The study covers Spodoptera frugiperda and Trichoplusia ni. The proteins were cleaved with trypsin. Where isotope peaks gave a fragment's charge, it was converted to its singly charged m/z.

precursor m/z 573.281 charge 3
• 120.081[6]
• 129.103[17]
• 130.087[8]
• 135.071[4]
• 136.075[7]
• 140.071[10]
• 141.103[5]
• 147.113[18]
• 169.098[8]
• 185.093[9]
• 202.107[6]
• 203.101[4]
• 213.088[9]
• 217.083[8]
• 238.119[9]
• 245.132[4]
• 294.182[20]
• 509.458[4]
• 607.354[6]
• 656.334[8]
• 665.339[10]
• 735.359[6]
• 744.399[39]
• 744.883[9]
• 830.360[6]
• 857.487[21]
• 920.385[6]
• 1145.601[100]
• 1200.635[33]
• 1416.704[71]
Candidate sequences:
#1 ETASEDDLLHDVVFK | 99%
PTMs: none
Formula: C75H116N18O28
Calculated mass: 1716.8206 Da
Source protein: Inhibitor of Bruton tyrosine kinase (LOC113505014, A0A7E5WT48)
Position in protein: 546-560
Fragment matches:
• 120.081[6] imm F
• 129.103[17] y1-H2O
• 130.087[8] y1-NH3
• 135.071[4] unassigned
• 136.075[7] unassigned
• 140.071[10] unassigned
• 141.103[5] unassigned
• 147.113[18] y1
• 169.098[8] unassigned
• 185.093[9] unassigned
• 202.107[6] unassigned
• 203.101[4] a2
• 213.088[9] b2-H2O
• 217.083[8] SE internal
• 238.119[9] unassigned
• 245.132[4] unassigned
• 294.182[20] y2
• 509.458[4] unassigned
• 607.354[6] y5
• 656.334[8] y11-H2O^2+
• 665.339[10] y11^2+
• 735.359[6] y13-H2O^2+
• 744.399[39] y6
• 744.883[9] unassigned
• 830.360[6] unassigned
• 857.487[21] y7
• 920.385[6] unassigned
• 1145.601[100] unassigned
• 1200.635[33] y10
• 1416.704[71] y12